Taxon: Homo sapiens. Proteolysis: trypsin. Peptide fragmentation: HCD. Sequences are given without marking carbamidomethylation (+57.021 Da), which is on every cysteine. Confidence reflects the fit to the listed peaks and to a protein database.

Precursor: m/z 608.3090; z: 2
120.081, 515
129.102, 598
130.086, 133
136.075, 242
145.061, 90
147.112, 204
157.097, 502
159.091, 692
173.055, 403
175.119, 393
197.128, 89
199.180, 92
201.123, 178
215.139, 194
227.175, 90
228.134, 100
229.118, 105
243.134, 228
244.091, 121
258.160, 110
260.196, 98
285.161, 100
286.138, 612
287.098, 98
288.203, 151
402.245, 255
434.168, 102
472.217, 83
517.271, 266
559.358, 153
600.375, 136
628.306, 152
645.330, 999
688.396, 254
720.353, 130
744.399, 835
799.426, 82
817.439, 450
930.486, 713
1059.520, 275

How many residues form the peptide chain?
Length: 9 residues.

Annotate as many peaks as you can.
y1 175.119
y2 288.203
y3 402.245
y4 517.271
y5 645.330
y6 744.399
y7 930.486
y8 1059.520
b1 157.097
b2 286.138
b3 472.217
y5-NH3 628.306
a1 129.102
int. VQ 228.134
int. QD 244.091
Imm-W 159.091

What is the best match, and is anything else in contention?
[+43.0058]-LEWVQDNIR
Estimated confidence: confident

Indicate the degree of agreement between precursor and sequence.
Using the theoretical m/z of 608.3095, one obtains an error of -0.8 ppm.

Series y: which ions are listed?
y1, y2, y3, y4, y5, y6, y7 and y8.